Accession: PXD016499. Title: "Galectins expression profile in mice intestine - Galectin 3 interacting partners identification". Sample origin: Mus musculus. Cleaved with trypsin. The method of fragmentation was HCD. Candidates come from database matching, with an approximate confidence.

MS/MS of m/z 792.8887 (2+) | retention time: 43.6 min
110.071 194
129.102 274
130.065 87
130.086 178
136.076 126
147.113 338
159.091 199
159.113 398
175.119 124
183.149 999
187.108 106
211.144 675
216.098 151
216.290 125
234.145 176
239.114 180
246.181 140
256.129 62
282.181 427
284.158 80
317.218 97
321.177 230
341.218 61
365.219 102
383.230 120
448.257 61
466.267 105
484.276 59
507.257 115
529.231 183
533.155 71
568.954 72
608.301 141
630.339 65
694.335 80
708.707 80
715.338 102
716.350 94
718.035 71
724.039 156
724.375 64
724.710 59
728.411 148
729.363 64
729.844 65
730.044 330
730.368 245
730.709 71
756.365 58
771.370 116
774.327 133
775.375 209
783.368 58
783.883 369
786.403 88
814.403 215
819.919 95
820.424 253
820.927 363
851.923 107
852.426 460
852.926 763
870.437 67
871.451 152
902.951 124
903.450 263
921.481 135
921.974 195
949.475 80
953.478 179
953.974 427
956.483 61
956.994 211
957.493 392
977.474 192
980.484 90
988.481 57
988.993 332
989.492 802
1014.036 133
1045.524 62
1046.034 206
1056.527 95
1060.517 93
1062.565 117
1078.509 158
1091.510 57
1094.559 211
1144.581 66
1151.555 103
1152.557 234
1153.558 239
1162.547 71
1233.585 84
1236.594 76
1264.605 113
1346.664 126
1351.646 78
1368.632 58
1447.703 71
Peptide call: GRAEDSVVYTWSSK
Certainty: 0.99
Molecular formula: C69H105N19O24; Calculated mass: 1583.7580 Da; Error: +3.1 ppm; Protein: 5'-nucleotidase domain-containing protein 1 (Nt5dc1, Q8C5P5); Location: 394-407; Species: Mus musculus
Peak labels:
129.102	y1-H2O
130.086	y1-NH3
136.076	Imm-Y
147.113	y1
159.091	Imm-W
234.145	y2
321.177	y3
507.257	y4
529.231	b5
608.301	y5
715.338	b7
771.370	y6
783.883	precursor-H2O²⁺
814.403	b8
852.426	y7-H2O
870.437	y7
949.475	a9
977.474	b9
1056.527	y9
1060.517	b10-H2O
1078.509	b10
1153.558	y10-H2O
1264.605	b11
1351.646	b12